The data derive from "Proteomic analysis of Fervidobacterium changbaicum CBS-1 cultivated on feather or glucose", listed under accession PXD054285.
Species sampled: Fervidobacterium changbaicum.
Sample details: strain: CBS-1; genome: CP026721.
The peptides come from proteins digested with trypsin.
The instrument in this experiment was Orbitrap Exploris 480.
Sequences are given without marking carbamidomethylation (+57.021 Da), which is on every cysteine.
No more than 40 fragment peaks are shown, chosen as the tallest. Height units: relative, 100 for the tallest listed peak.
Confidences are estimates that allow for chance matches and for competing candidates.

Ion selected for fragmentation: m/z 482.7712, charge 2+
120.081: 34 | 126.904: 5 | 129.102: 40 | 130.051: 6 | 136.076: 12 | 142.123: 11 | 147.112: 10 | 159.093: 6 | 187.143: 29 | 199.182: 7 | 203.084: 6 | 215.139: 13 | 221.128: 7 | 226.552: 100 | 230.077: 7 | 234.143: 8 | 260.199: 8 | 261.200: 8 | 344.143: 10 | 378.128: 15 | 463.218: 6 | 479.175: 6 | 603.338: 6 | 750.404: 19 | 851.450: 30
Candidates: {"ITFDDLLK": 0.99}
PTMs: none | Monoisotopic mass: 963.5277 Da | Error: +0.2 ppm | Cleavages seen: 5 of 7 | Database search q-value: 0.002 | From protein: S9 family peptidase (CBS1_05300, A0ABX5QRZ7) | Residues: 4-11 | Measured neutral mass: 963.528 Da
Fragment annotation:
120.081: 34 = Imm-F | 126.904: 5 = ? | 129.102: 40 = y(1)-H2O | 130.051: 6 = ? | 136.076: 12 = ? | 142.123: 11 = ? | 147.112: 10 = y(1) | 159.093: 6 = ? | 187.143: 29 = a(2) | 199.182: 7 = ? | 203.084: 6 = ? | 215.139: 13 = b(2) | 221.128: 7 = ? | 226.552: 100 = ? | 230.077: 7 = ? | 234.143: 8 = ? | 260.199: 8 = y(2) | 261.200: 8 = ? | 344.143: 10 = DDL internal | 378.128: 15 = FDD internal | 463.218: 6 = ? | 479.175: 6 = TFDD internal | 603.338: 6 = y(5) | 750.404: 19 = y(6) | 851.450: 30 = y(7)